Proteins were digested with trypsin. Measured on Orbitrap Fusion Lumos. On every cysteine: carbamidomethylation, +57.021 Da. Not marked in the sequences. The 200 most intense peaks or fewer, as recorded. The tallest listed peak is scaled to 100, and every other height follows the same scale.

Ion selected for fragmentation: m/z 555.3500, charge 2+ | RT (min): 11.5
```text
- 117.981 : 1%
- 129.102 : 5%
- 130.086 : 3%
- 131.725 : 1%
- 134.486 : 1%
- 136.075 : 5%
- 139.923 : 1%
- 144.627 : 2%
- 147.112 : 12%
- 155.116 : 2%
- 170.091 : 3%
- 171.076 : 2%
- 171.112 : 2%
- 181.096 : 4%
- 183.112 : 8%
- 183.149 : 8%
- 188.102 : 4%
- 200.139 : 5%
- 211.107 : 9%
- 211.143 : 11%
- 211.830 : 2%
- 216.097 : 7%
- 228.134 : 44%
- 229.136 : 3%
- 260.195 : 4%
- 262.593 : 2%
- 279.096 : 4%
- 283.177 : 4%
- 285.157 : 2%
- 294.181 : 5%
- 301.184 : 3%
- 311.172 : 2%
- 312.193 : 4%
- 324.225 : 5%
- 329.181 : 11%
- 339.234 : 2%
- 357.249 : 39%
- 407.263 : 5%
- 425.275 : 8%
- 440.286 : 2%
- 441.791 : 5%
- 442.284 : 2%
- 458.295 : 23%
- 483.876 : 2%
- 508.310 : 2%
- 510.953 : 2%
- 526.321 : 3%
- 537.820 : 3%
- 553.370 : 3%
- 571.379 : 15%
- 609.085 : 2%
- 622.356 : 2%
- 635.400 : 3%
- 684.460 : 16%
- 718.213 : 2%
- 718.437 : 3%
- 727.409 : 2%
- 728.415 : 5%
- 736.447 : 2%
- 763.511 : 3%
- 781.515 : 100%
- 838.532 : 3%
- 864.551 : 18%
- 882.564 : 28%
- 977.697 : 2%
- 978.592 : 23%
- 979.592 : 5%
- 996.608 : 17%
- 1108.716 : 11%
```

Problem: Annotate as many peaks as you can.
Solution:
147.112: y1 +K
260.195: y2 +L
357.249: y3 +P
458.295: y4 +T
571.379: y5 +L
684.460: y6 +L
781.515: y7 +P
882.564: y8 +T
441.791: y8++
996.608: y9 +N
228.134: b2 +IN
329.181: b3 +T
129.102: y1-H2O
130.086: y1-NH3
440.286: y4-H2O
553.370: y5-H2O
763.511: y7-H2O
864.551: y8-H2O
978.592: y9-H2O
211.107: b2-NH3
311.172: b3-H2O
200.139: a2
301.184: a3
183.149: PL-CO internal
188.102: NT-CO internal
211.143: PL internal
216.097: NT internal
294.181: TPL-H2O internal
312.193: TPL internal
324.225: PLL internal
425.275: TPLL internal
229.136: b2 M+1
979.592: y9-H2O M+1

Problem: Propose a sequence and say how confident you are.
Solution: INTPLLTPLK - 99%

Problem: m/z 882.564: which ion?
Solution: That's y8 at m/z 882.564, in other words the last 8 residues (TPLLTPLK), charge 1+.

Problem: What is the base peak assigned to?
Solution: m/z: 781.515 | Ion: y7 | Description: the last 7 residues (PLLTPLK), charge 1+

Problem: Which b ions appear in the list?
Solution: b2 and b3.

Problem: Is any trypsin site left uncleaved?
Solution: The peptide contains none.